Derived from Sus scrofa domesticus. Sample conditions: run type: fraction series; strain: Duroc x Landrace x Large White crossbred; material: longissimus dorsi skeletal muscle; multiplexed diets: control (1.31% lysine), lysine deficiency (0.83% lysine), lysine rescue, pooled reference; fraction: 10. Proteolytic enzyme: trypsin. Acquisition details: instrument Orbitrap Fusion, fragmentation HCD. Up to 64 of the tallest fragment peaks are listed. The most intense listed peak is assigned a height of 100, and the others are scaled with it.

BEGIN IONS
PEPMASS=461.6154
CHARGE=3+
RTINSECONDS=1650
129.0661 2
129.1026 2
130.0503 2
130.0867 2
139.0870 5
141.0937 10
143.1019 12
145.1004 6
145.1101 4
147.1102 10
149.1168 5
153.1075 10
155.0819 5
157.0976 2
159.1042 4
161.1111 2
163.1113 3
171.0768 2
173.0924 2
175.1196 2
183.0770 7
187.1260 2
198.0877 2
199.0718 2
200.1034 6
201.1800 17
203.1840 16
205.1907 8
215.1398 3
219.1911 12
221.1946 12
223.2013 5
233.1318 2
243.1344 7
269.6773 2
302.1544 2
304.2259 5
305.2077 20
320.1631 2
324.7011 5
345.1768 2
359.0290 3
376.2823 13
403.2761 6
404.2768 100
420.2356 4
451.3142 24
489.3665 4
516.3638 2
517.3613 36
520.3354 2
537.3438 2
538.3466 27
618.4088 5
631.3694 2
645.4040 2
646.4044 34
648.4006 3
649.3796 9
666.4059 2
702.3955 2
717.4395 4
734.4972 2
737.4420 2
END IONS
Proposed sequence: [iTRAQ8plex]-VIEAQSK[iTRAQ8plex] [high, 99%]
Modifications: an iTRAQ 8-plex tag on the N-terminus and an iTRAQ 8-plex tag on K7 | Elemental formula: C47[13C]14H107N15[15N]2O18 | Calculated monoisotopic mass: 1381.8390 Da | Precursor mass error: -10.6 ppm | Intensity explained: 56% | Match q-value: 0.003 | Peptide ends: one end was not made by the enzyme
Fragment assignments:
internal AQ: 200.1034
internal IE-CO: 215.1398
internal IE: 243.1344
y_2++: 269.6773
y_3-H2O++: 324.7011
a_1: 376.2823
b_1: 404.2768
y_1: 451.3142
a_2: 489.3665
b_2: 517.3613
y_2-H2O: 520.3354
y_2: 538.3466
a_3: 618.4088
b_3: 646.4044
y_3-H2O: 648.4006
y_3-NH3: 649.3796
y_3: 666.4059
b_4: 717.4395
y_4: 737.4420